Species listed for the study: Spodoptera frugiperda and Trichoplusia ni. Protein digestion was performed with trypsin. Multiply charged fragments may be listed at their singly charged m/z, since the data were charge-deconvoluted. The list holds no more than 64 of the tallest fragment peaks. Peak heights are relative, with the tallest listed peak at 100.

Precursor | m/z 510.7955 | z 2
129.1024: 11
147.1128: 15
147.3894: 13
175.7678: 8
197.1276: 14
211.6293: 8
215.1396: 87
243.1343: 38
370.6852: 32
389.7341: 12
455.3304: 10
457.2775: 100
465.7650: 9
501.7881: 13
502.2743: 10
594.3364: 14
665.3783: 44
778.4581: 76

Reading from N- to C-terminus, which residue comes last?
The residue is lysine (K).

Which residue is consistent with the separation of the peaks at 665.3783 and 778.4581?
The step is 113.0798; leucine or isoleucine (L/I) has residue mass 113.0841 and matches it.

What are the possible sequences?
EILAHPNVK
Confidence in the match: 0.99
Runners-up: none close

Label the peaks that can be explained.
y1 at 147.1128; y4 at 457.2775; y5 at 594.3364; y6 at 665.3783; y7 at 778.4581; y7++ at 389.7341; b2 at 243.1343; y1-H2O at 129.1024; a2 at 215.1396; precursor-H2O++ at 501.7881

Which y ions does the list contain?
y1, y4, y5, y6 and y7.